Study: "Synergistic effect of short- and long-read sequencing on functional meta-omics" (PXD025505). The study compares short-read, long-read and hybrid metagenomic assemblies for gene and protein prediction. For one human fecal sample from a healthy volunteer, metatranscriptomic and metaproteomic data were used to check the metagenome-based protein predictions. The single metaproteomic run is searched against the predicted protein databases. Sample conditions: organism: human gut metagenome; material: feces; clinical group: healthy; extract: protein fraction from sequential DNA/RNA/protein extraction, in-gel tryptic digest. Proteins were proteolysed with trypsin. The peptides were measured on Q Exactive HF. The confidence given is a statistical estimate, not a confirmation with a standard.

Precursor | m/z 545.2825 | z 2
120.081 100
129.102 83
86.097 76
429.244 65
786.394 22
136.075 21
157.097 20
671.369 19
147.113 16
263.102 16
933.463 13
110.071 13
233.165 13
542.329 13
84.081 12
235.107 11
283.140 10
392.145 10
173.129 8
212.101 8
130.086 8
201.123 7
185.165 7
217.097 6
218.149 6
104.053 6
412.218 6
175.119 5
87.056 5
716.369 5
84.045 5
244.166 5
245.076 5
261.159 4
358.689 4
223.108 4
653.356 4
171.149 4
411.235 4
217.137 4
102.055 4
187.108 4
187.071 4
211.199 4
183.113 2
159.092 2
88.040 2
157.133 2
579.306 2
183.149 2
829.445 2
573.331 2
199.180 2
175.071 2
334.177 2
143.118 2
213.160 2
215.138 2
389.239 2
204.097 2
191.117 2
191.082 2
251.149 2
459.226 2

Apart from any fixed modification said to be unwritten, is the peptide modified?
No modifications to list.

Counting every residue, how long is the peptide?
Number of residues: 10.

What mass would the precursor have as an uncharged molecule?
First m/z − 1.00728, then × 2: 1088.550 Da.

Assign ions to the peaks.
147.113 (y1 +K), 218.149 (y2 +A), 429.244 (y4 +PN), 542.329 (y5 +L), 671.369 (y6 +E), 786.394 (y7 +D), 933.463 (y8 +F), 157.097 (b2 +GV), 130.086 (y1-NH3), 201.123 (y2-NH3), 411.235 (y4-H2O), 412.218 (y4-NH3), 653.356 (y6-H2O), 129.102 (a2), 212.101 (internal-PN), 235.107 (internal-FD-CO), 245.076 (internal-DE), 263.102 (internal-FD), 283.140 (internal-PNA), 392.145 (internal-FDE), 84.045 (imm. E-H2O), 84.081 (imm. K-NH3), 86.097 (imm. L/I), 87.056 (imm. N), 88.040 (imm. D), 102.055 (imm. E), 120.081 (imm. F)

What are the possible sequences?
GVFDELPNAK, 99%